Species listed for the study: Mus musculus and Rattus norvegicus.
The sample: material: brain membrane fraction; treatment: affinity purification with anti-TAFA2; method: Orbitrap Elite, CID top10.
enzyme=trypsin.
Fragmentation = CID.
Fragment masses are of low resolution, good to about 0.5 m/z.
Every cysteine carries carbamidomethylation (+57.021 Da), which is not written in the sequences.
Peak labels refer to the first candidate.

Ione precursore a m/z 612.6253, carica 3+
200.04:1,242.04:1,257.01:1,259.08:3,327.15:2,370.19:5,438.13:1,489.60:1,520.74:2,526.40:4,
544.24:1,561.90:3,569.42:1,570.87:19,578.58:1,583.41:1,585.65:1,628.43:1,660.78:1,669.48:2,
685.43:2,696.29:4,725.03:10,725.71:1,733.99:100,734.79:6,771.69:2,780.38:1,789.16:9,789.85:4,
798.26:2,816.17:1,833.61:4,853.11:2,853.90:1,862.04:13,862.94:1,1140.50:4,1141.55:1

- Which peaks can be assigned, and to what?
  798.26,y6
1140.50,y10
570.87,y10^2
733.99,y13^2
833.61,y15^2
862.04,y16^2
370.19,b4
696.29,b7
561.90,y10-H2O^2
725.03,y13-H2O^2
789.16,y14-H2O^2 or y14-NH3^2
1141.55,y10 isotope

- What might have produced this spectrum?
  IGAQPNDPSASEHTHFK - 99%

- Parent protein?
  Voltage-gated potassium channel KCNC1 (Kcnc1, P15388, Mus musculus), residues 369 to 385; it is shared, with other genes numbering 1.

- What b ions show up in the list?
  b4 and b7.

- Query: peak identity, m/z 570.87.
  m/z 570.87 is labelled y10^2, which refers to the last 10 residues (PSASEHTHFK), charge 2+.

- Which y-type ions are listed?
  y6, y10, y13, y15 and y16.